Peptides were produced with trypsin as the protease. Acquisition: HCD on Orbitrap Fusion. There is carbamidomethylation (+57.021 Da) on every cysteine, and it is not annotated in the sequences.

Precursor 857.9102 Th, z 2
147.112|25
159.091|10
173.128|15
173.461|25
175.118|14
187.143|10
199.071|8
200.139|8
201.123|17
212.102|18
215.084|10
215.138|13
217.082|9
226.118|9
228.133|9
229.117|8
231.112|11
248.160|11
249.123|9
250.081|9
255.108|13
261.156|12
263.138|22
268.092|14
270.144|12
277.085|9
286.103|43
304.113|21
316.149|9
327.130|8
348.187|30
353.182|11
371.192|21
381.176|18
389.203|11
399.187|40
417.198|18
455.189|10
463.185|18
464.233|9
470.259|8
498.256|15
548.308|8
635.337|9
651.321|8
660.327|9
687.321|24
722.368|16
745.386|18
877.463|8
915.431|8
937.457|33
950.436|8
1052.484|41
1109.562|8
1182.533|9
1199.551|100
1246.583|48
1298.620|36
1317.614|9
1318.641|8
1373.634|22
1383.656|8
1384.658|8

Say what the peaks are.
147.112 y1
173.128 internal SL-28
199.071 b2-18
201.123 internal SL
217.082 b2
261.156 y2
286.103 b3-18
304.113 b3
348.187 y3
389.203 a4
399.187 b4-18
417.198 b4
498.256 b5-18
548.308 y5
635.337 y6
722.368 y7
937.457 y9
1052.484 y10
1182.533 y11-17
1199.551 y11
1298.620 y12

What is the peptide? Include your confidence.
ESSLVFDSQSSSISNK (high, 99%)

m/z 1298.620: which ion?
The signal at m/z 1298.620 corresponds to y12, namely the last 12 residues (VFDSQSSSISNK), charge 1+.